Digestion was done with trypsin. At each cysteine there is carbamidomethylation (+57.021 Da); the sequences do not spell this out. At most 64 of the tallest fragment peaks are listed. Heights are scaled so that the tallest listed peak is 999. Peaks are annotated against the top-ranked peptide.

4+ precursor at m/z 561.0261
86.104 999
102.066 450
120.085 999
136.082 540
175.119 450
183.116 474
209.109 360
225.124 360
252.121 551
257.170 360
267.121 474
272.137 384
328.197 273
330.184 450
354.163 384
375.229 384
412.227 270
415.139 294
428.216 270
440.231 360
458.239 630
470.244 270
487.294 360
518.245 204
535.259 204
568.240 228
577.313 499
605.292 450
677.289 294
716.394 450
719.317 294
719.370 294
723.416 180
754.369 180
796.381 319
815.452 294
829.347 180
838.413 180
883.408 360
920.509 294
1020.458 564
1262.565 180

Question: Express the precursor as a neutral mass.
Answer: 2240.075 Da, found by subtracting 1.00728 from the m/z and multiplying the difference by 4.

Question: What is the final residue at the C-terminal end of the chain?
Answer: The residue is arginine (R).

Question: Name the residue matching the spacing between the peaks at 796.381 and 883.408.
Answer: Spacing 87.027 -> serine (S), residue mass 87.032.

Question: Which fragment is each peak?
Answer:
y1 +R	175.12
y6	796.38
y7 +S	883.41
y8 +H	1020.46
y10 +QN	1262.57
b2 +RD	272.14
b4 +VS	458.24
b5 +F	605.29
b6 +N	719.37
b4-H2O	440.23
a5	577.31

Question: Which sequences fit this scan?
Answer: RDVSFNFIQNHSYTEVER [firm]

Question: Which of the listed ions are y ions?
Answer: y1, y6, y7, y8 and y10.

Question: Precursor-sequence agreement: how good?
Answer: Theoretical m/z = 561.0225, thus error = +6.4 ppm.

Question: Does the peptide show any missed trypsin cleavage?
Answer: Cleavage did not occur after R1; the total is 1.